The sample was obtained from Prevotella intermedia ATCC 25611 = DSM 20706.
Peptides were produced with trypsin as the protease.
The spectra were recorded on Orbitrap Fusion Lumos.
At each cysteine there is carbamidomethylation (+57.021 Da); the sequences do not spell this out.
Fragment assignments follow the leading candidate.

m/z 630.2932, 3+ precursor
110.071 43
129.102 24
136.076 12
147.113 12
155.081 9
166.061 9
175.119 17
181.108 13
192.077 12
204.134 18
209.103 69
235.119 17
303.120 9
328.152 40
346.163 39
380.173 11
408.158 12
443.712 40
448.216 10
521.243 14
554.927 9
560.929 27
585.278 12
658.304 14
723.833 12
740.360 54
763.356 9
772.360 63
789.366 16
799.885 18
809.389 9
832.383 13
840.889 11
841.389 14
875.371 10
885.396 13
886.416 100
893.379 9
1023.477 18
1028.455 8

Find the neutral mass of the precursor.
1887.858 Da, from (m/z − 1.00728) × 3.

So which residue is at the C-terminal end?
Arginine (R).

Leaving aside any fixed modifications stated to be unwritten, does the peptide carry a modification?
Yes, it is modified: oxidation on M6.

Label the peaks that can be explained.
- 175.119: y1
- 448.216: y4
- 585.278: y5
- 789.366: y7
- 886.416: y8
- 443.712: y8++
- 1023.477: y9
- 723.833: y12++
- 772.360: y13++
- 840.889: y14++
- 560.929: y14+++
- 209.103: b2
- 346.163: b3
- 740.360: y13-CH4SO++
- 763.356: y13-H2O++
- 832.383: y14-NH3++
- 328.152: b3-H2O
- 181.108: a2
- 155.081: PG internal
- 235.119: HP internal
- 408.158: PYM[+15.9949] internal
- 521.243: PYM[+15.9949]I internal
- 658.304: PYM[+15.9949]IH internal
- 110.071: immonium H
- 136.076: immonium Y
- 841.389: y14++ isotope

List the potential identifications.
AHHPYM[+15.9949]IHPGFHTGDR
Assignment confidence: near certain